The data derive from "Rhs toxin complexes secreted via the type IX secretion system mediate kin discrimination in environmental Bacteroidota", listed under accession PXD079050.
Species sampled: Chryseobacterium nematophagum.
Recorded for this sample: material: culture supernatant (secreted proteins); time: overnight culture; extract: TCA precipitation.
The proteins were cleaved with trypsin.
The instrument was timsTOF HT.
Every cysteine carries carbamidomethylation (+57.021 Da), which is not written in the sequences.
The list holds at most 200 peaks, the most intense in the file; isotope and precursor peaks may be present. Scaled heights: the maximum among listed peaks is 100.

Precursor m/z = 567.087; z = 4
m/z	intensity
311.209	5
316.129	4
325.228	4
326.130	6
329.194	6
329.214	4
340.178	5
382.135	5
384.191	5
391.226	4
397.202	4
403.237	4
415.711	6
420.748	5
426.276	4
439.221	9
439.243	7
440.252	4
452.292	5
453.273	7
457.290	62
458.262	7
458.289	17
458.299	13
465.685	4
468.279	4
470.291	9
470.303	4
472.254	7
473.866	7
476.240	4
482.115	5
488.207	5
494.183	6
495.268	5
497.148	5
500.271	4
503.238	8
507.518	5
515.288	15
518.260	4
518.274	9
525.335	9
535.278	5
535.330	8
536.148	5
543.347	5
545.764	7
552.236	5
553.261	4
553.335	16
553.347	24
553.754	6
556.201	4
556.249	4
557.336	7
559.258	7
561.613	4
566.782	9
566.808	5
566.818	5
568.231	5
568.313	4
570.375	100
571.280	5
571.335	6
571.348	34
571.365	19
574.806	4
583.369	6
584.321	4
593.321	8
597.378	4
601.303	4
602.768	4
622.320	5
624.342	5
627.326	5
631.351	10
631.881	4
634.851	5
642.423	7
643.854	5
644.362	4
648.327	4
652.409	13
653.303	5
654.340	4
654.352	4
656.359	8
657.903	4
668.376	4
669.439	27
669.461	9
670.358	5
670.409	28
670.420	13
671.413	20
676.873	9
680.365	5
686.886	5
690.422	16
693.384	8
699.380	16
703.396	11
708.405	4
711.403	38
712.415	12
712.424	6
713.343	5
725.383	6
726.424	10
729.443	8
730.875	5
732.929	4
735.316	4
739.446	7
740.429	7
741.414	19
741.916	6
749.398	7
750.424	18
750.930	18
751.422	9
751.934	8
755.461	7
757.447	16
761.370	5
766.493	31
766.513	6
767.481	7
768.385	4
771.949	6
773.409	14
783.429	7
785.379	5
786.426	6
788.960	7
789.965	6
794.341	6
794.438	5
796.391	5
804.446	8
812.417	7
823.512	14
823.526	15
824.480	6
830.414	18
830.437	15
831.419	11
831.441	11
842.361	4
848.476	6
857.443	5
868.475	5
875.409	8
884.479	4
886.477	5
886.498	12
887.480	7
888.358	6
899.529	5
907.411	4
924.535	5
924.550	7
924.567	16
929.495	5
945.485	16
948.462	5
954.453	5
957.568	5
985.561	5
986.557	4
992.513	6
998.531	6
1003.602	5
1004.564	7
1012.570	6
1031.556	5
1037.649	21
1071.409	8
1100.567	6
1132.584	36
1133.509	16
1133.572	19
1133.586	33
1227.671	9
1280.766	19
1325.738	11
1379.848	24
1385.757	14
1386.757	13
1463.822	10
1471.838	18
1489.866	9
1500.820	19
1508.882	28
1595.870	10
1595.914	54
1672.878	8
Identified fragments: 570.38 = y5+ | 457.29 = y4+ | 1595.91 = y15+ | 571.35 = b5+ | 766.49 = y7+ | 670.41 = b6+ | 1508.88 = y14+ | 669.44 = y6+ | 1379.85 = y13+ | 553.35 = y5-NH3+ | 1037.65 = y10+ | 671.41 = b6+ iso1 | 741.41 = b14-H2O++ | 1280.77 = y12+ | 750.42 = b14++ | 750.93 = b14++ iso1 | 458.29 = y4+ iso1 | 690.42 = y13++ | 553.34 = b5-H2O+ | 757.45 = b7+ | 924.57 = y9+ | 823.51 = y8+ | 652.41 = b6-H2O+ | 886.50 = b8+ | 470.29 = b4+ | 642.42 = a6+ | 458.26 = int(DKLT) | 740.43 = b7-NH3+ | 453.27 = b4-NH3+ | 739.45 = b7-H2O+ | 848.48 = b16++ | 583.37 = y11++ | 741.92 = b14-H2O++ iso1 | 1012.57 = y19++ | 1100.57 = b10+ | 924.54 = b18-H2O++ | 985.56 = b9+ | 452.29 = b4-H2O+ | 868.48 = b8-H2O+ | 957.57 = a9+ | 543.35 = a5+ | 329.21 = a3+ | 631.88 = y12-H2O++ | 986.56 = b9+ iso1
First choice: KLDLTVSEVDKLTGPVIGRPK, probability 99%
Mods: none
Molecular formula: C101H177N27O31
Calculated monoisotopic mass: 2264.3104 Da
Bond coverage: 15 of 20
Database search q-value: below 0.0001